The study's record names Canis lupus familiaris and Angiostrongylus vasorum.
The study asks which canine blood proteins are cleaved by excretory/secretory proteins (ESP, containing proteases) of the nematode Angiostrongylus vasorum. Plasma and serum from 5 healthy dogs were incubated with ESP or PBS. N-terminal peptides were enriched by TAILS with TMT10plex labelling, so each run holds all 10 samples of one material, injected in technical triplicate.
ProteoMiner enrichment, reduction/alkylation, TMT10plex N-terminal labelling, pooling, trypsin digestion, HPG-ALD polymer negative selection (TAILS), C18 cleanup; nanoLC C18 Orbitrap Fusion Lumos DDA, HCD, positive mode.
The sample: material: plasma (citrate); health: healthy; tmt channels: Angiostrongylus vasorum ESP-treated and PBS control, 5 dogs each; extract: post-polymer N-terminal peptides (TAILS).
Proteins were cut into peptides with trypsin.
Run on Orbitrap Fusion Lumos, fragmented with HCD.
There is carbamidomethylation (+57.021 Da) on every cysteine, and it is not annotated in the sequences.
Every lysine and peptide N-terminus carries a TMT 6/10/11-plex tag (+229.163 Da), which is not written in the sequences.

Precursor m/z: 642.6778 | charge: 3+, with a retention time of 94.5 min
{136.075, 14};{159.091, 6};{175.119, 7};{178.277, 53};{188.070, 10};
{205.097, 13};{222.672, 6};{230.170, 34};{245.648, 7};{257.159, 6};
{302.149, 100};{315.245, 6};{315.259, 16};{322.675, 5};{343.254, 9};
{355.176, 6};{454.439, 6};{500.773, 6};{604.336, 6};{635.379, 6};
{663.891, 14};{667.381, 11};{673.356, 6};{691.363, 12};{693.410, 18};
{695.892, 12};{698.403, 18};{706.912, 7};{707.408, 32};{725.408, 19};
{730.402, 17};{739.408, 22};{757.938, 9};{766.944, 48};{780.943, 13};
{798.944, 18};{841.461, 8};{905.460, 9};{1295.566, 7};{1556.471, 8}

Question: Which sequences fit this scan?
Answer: IM(+15.99)GGSVDAKGSFPW
Est. probability: 99%

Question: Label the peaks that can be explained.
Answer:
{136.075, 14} n/a;{159.091, 6} Imm-W;{175.119, 7} n/a;{178.277, 53} n/a;{188.070, 10} n/a;
{205.097, 13} y1+;{222.672, 6} n/a;{230.170, 34} tag ion;{245.648, 7} n/a;{257.159, 6} n/a;
{302.149, 100} y2+;{315.245, 6} n/a;{315.259, 16} a1+;{322.675, 5} n/a;{343.254, 9} b1+;
{355.176, 6} n/a;{454.439, 6} n/a;{500.773, 6} n/a;{604.336, 6} b4+;{635.379, 6} n/a;
{663.891, 14} n/a;{667.381, 11} b9++;{673.356, 6} b5-H2O+;{691.363, 12} b5+;{693.410, 18} n/a;
{695.892, 12} b10++;{698.403, 18} n/a;{706.912, 7} n/a;{707.408, 32} n/a;{725.408, 19} n/a;
{730.402, 17} b11-H2O++;{739.408, 22} b11++;{757.938, 9} n/a;{766.944, 48} n/a;{780.943, 13} n/a;
{798.944, 18} n/a;{841.461, 8} b7-CH4SO+;{905.460, 9} b7+;{1295.566, 7} n/a;{1556.471, 8} n/a

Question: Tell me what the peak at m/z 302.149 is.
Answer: The peak at m/z 302.149 comes from y2+, that is, the last 2 residues (PW), charge 1+.

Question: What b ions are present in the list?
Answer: b1, b4, b5, b7, b9, b10 and b11.

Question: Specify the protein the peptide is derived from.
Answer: Haptoglobin (HP, P19006, Canis lupus), residues 85 to 98; number of other genes with the same peptide: 2.